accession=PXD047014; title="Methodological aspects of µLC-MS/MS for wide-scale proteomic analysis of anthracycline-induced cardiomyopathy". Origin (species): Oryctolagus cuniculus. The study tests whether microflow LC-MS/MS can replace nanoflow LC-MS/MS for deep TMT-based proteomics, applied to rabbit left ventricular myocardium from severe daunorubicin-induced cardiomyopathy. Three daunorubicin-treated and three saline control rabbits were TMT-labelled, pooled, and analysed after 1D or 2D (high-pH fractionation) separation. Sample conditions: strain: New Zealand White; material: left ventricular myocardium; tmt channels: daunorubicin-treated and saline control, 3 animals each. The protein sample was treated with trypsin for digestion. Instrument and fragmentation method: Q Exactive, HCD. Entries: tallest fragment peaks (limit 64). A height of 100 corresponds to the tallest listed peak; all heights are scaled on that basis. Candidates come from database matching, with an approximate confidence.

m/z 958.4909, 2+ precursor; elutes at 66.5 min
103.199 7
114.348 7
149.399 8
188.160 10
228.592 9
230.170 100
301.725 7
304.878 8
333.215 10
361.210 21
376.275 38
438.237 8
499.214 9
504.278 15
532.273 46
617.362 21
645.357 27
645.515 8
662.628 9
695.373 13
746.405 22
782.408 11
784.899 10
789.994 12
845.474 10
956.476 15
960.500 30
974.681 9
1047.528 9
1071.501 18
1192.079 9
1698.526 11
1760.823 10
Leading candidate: (tmt)-MGNITVDSSSGC(mmts)LK(tmt) [0.99]
Chemical formula: C73[13C]8H140N18[15N]2O26S3
Calculated monoisotopic mass: 1914.9619 Da
Matched intensity: 73%
Bonds covered: 10 of 13
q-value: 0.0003
Protein match: Family with sequence similarity 185 member A (FAM185A, G1U502)
Precursor neutral mass: 1914.967 Da
Residues the ladder does not order: G2-N3, G11-L13
Annotation: 230.170 = intact tag, 532.273 = b3, 376.275 = y1, 960.500 = b7, 645.357 = b4, 746.405 = b5, 617.362 = a4, 361.210 = b1, 1071.501 = y8, 956.476 = y7, 504.278 = a3, 695.373 = y4, 782.408 = y5, 845.474 = b6, 333.215 = a1, 1047.528 = b8